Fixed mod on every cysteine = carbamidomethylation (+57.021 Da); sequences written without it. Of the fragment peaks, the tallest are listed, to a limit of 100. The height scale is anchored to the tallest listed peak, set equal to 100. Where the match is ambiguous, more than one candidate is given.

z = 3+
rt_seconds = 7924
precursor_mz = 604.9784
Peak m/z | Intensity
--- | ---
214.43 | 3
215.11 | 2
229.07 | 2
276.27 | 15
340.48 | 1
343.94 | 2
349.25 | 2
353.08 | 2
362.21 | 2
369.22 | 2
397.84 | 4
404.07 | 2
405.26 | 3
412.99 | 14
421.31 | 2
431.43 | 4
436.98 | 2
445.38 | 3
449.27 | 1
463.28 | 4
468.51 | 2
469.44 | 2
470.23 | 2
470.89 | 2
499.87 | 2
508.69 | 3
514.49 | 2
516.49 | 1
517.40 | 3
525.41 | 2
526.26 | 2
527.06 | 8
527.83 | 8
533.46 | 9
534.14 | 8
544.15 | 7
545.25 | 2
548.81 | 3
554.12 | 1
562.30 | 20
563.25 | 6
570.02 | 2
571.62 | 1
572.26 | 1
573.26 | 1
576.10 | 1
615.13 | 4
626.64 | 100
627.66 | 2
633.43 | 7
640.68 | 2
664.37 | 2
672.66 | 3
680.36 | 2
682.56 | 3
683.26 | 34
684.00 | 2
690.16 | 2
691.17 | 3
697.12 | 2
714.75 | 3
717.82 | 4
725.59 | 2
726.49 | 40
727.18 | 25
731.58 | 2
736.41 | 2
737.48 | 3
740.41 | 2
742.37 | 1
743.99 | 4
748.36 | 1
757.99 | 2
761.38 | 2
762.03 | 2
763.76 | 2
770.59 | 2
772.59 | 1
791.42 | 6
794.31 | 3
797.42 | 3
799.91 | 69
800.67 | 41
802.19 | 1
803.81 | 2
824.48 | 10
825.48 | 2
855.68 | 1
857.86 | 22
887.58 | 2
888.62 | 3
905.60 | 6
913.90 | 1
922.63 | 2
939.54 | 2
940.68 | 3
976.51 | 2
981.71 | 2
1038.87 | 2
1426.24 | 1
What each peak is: 276.27 y_2, 405.26 y_3, 533.46 y_4, 737.48 y_6, 824.48 y_7, 412.99 y_7++, 939.54 y_8, 470.23 y_8++, 527.06 y_9++, 626.64 y_12++, 683.26 y_13++, 726.49 y_14++, 799.91 y_15++, 857.86 y_16++, 215.11 b_2, 633.43 b_6, 562.30 b_5 or y_10++, 825.48 y_7 M+1
First choice: VDFSLAGALN(+0.98)SGFKETR (prob. 0.98)
Modified residues: deamidation on N10
Molecular formula: C80H125N21O27
Error: +4.4 ppm
Bond coverage: 13 of 16
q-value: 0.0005
Protein match: Glial fibrillary acidic protein (GFAP, Q28115)
Location: 46-62
Species: Bos taurus
Precursor neutral mass: 1811.913 Da

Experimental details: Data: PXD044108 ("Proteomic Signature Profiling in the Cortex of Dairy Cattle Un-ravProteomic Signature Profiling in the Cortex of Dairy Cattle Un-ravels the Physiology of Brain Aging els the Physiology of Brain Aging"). Sample source (organism): Bos taurus. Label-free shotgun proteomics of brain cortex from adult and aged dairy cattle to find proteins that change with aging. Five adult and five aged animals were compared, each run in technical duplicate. Digest: trypsin. For these measurements the instrument was LTQ Orbitrap and fragmentation was done by CID. Fragments were measured at unit resolution, so match them within 0.5 m/z.